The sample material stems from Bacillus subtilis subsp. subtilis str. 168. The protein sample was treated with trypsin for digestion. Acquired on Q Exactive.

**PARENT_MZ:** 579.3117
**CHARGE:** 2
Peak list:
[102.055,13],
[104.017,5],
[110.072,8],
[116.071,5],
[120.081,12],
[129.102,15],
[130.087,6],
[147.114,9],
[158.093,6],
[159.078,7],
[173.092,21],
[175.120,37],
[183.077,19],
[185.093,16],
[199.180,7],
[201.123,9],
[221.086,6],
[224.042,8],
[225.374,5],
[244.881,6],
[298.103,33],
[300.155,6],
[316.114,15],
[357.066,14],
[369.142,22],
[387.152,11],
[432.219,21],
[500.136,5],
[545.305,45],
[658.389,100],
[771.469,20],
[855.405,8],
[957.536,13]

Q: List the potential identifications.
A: EADAIIIAADR (high)

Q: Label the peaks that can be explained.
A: 175.120 is y1, 432.219 is y4, 545.305 is y5, 658.389 is y6, 771.469 is y7, 957.536 is y9, 316.114 is b3, 387.152 is b4, 158.093 is y1-NH3, 183.077 is b2-H2O, 298.103 is b3-H2O, 369.142 is b4-H2O, 102.055 is a1, 173.092 is a2, 300.155 is int(DAI)

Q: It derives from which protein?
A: PTS system mannose-specific EIIBCA component (manP, O31645), residues 55 to 65.

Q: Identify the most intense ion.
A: m/z 658.389 is y6: the last 6 residues (IIAADR), charge 1+.